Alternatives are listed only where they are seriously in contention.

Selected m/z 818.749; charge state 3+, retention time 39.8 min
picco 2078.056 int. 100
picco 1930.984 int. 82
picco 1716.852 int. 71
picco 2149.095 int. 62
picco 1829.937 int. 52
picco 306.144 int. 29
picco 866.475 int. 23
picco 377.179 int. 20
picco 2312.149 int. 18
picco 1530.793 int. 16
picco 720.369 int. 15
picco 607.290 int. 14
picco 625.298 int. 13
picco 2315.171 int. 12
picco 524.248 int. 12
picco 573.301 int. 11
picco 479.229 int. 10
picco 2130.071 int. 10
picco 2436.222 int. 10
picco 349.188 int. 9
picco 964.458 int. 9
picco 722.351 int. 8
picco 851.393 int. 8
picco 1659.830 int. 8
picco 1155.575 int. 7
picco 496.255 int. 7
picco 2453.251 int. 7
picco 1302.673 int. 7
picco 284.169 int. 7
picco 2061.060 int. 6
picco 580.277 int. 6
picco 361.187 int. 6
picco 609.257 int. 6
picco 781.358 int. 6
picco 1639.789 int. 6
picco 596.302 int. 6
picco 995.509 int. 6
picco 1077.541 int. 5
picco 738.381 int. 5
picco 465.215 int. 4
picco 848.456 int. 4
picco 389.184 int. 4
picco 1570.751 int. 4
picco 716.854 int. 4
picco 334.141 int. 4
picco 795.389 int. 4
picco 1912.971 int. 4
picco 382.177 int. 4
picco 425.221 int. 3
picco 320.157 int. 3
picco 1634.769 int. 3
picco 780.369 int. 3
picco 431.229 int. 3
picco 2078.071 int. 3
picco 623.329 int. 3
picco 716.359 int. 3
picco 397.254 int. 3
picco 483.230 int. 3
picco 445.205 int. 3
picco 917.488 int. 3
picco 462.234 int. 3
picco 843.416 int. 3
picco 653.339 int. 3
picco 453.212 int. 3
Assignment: AAYAFTLGEVEGHLEPATEALHK (99%)
Mods: none
Cleavages seen: 16 of 22
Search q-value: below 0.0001
Source protein: Glutathionylspermidine synthase family (CCNA_02446, A0A0H3CAN6)
Protein positions: 36-58
Neutral mass: 2453.225 Da
Labelled peaks: {"y2": 284.169, "b3": 306.144, "internal AFT": 320.157, "a4": 349.188, "b4": 377.179, "internal YAF": 382.177, "y3": 397.254, "y8-NH3 2+": 425.221, "internal AYAF": 453.212, "a5": 496.255, "b5": 524.248, "b6-H2O": 607.290, "y11 2+": 623.329, "b6": 625.298, "y13 2+": 716.359, "y13 2+ isotope": 716.854, "b7-H2O": 720.369, "b7": 738.381, "b8": 795.389, "b16 2+": 843.416, "y8-H2O": 848.456, "y8": 866.475, "y9": 995.509, "y12": 1302.673, "y14": 1530.793, "b15-H2O": 1570.751, "y15": 1659.830, "y16": 1716.852, "y17": 1829.937, "y18-H2O": 1912.971, "y18": 1930.984, "y19-NH3": 2061.060, "y19": 2078.056, "y20": 2149.095, "y21": 2312.149}

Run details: Taxonomy: Caulobacter vibrioides NA1000. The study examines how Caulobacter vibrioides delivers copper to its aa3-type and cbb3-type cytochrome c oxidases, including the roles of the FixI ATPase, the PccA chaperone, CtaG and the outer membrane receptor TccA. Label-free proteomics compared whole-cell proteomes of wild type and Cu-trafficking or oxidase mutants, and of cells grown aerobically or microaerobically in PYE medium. Sample conditions: strain: NA1000; material: whole cells. Digestion of the proteins employed trypsin. Acquisition instrument: timsTOF Pro.